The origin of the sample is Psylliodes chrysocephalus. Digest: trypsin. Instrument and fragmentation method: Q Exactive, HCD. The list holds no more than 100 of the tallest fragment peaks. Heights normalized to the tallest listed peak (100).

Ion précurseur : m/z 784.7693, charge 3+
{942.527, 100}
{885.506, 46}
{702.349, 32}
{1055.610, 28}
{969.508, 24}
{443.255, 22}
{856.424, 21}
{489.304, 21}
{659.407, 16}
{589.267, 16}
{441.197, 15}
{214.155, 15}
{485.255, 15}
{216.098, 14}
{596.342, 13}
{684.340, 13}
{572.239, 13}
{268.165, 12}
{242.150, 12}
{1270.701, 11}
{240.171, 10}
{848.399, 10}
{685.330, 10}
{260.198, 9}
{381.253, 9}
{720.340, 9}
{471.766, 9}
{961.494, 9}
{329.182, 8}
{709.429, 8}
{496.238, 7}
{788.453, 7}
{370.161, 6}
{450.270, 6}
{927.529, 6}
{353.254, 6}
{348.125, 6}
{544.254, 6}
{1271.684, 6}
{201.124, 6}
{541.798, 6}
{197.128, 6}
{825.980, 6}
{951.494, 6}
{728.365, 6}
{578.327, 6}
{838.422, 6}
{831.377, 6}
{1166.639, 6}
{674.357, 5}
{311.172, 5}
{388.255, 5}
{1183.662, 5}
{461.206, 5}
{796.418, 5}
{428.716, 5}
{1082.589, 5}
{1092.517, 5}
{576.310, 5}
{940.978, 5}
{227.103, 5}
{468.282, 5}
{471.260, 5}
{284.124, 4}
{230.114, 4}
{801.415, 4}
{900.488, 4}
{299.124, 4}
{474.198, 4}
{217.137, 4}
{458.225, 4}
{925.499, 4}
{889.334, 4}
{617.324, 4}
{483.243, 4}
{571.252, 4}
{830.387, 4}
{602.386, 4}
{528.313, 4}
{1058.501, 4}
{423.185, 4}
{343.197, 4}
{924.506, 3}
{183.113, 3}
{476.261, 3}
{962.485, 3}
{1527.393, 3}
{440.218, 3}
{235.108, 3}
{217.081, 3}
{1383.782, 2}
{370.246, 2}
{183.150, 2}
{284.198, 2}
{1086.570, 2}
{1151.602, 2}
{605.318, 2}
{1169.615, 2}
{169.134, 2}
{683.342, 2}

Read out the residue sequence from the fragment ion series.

Taking the precursor at m/z 784.7693 with its charge of 3+, we get a neutral mass of 2351.286 Da.

Stepping through the y ions from the C-terminus, beginning from water plus a proton (19.018):
y2 260.198: +241.180 = a gap that may be K + L/I (this step gives no order)
y3 388.255: +128.057 = Q
y4 489.304: +101.049 = T
y5 602.386: +113.082 = L/I
y6 659.407: +57.021 = G
y7 788.453: +129.046 = E
y8 885.506: +97.053 = P
y9 942.527: +57.021 = G
y10 1055.610: +113.083 = L/I
y11 1183.662: +128.052 = Q
y12 1270.701: +87.039 = S
y13 1383.782: +113.081 = L/I
From the final y ion to the whole peptide (MH+): 968.51 = a gap, not read here

b-ion series, N-terminus onward, starting at 1.007 (a proton):
b2 242.150: +241.143 = a gap that may be L/I + Q (this step gives no order)
b3 343.197: +101.047 = T
b4 458.225: +115.028 = D
b5 589.267: +131.042 = M
b6 702.349: +113.082 = L/I
b8 856.424: +154.075 = a gap that may be G + P (this step gives no order)
b9 969.508: +113.084 = L/I
b10 1082.589: +113.081 = L/I
b11 1169.615: +87.026 = S

So far the sequence reads <gap 241.143>TDML<gap 154.075>LLSQLGPEGLTQ<gap 241.180>, with masses in place of the unread parts. L is written for L/I.

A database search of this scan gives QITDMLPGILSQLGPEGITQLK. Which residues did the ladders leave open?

241.143: QI, 241.143 by calculation
154.075: PG, 154.074 by calculation
241.180: LK, 241.179 by calculation
Calculated mass 2351.277 Da; observed 2351.286 Da.

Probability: 99%
Fragment ions:
mz,ion
183.113,int LS-H2O
201.124,int LS
214.155,a_2
216.098,int SQ
217.081,int TD
227.103,int PE
230.114,int TQ
242.150,b_2
260.198,y_2
268.165,int LPG
284.124,int GPE
284.198,int GIL
311.172,int LSQ-H2O
329.182,int LSQ
343.197,b_3
348.125,int TDM
370.246,y_3-H2O
381.253,int LPGI
388.255,y_3
440.218,b_4-H2O
441.197,b_4-NH3
443.255,y_8++
458.225,b_4
461.206,int ITDM
468.282,int PGILS
471.766,y_9++
489.304,y_4
528.313,y_10++
571.252,b_5-H2O
572.239,b_5-NH3
589.267,b_5
596.342,int PGILSQ
602.386,y_5
659.407,y_6
674.357,a_6
684.340,b_6-H2O
685.330,b_6-NH3
702.349,b_6
788.453,y_7
825.980,y_16++
838.422,b_8-H2O
856.424,b_8
885.506,y_8
924.506,y_9-H2O
925.499,y_9-NH3
942.527,y_9
951.494,b_9-H2O
969.508,b_9
1055.610,y_10
1082.589,b_10
1151.602,b_11-H2O
1166.639,y_11-NH3
1169.615,b_11
1183.662,y_11
1270.701,y_12
1383.782,y_13